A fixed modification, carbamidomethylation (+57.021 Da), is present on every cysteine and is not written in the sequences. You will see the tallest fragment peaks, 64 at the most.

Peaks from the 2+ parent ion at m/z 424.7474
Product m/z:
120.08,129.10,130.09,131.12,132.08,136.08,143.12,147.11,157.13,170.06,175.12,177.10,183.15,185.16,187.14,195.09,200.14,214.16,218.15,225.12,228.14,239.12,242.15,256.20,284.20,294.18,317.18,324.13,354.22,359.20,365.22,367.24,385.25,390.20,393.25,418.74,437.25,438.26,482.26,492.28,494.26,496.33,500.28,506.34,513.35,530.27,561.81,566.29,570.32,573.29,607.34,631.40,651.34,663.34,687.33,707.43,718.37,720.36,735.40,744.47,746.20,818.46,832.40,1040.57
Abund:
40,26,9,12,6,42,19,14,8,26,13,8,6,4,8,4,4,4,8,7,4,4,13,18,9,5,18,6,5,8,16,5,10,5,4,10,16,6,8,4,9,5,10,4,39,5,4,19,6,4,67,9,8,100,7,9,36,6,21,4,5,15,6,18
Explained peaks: 147.11 = y1 +K | 218.15 = y2 +A | 365.22 = y3 +F | 494.26 = y4 +E | 607.34 = y5 +I | 735.40 = y6 +Q | 242.15 = b2 +LQ | 129.10 = y1-H2O | 130.09 = y1-NH3 | 200.14 = y2-H2O | 718.37 = y6-NH3 | 359.20 = y6-H2O^2+ | 225.12 = b2-NH3 | 214.16 = a2 | 390.20 = int(IEF) | 120.08 = Imm-F
Proposed sequence: LQIEFAK
Confidence: 0.99
Chemical formula: C40H65N9O11
Precursor mass error: -0.1 ppm
Explained intensity: 34%
Cleavages seen: 6 of 6
Protein match: mRNA-binding protein (NPL3, A0A1D8PFV4)
Residues: 72-78

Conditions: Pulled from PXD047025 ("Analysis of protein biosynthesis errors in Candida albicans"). Species: Candida albicans. Sample conditions: strain: T0; genotype: wild type; material: cells; medium: YPD; time: exponential phase (OD 1.0-1.5). Peptides were generated by digestion with trypsin. Run on Q Exactive.